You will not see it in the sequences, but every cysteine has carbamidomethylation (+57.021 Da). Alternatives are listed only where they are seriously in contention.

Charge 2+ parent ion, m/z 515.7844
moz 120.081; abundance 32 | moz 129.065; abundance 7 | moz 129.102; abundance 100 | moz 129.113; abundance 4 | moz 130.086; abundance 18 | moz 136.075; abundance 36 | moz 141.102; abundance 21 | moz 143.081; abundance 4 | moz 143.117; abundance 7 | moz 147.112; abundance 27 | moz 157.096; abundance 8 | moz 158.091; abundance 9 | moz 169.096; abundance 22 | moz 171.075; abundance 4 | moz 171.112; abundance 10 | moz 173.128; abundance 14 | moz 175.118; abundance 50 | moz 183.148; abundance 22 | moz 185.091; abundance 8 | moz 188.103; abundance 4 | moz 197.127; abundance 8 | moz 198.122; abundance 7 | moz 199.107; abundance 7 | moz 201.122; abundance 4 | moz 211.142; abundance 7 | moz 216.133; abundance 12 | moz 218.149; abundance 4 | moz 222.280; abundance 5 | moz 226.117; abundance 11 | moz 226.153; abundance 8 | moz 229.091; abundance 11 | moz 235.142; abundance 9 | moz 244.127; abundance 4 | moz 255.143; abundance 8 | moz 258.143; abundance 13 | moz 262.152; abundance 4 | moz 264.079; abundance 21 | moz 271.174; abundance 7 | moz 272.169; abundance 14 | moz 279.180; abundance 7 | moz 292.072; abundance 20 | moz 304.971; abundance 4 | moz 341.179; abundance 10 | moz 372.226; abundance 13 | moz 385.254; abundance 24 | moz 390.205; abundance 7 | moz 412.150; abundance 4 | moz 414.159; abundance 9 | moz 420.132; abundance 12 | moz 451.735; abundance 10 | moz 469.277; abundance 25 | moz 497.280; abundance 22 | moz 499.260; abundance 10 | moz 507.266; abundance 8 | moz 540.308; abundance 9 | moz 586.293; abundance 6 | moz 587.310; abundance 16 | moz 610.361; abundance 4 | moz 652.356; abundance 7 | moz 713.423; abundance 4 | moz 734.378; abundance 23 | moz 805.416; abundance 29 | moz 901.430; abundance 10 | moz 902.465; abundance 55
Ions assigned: 175.118 = y1+ +R; 272.169 = y2+ +P; 385.254 = y3+ +L; 587.310 = y5+ +SD; 734.378 = y6+ +F; 805.416 = y7+ +A; 902.465 = y8+ +P; 451.735 = y8++; 226.153 = b2+ +KP; 158.091 = y1-NH3+; 255.143 = y2-NH3+; 279.180 = b3-H2O+; 507.266 = precursor-NH3++; 120.081 = F immonium; 129.113 = R immonium
Suggested sequence: KPAFSDLPR (0.99)
PTMs: none | Elemental formula: C47H75N13O13 | Precursor mass error: -6.3 ppm | Bond coverage: 7 of 8 | Protein's organism: Mus musculus | Order taken from the database: S5-D6

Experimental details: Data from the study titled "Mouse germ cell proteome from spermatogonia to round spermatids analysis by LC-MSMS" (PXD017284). The sample was taken from Mus musculus. Enzyme: trypsin. The measurements used Q Exactive HF as the mass spectrometer and HCD for fragmentation.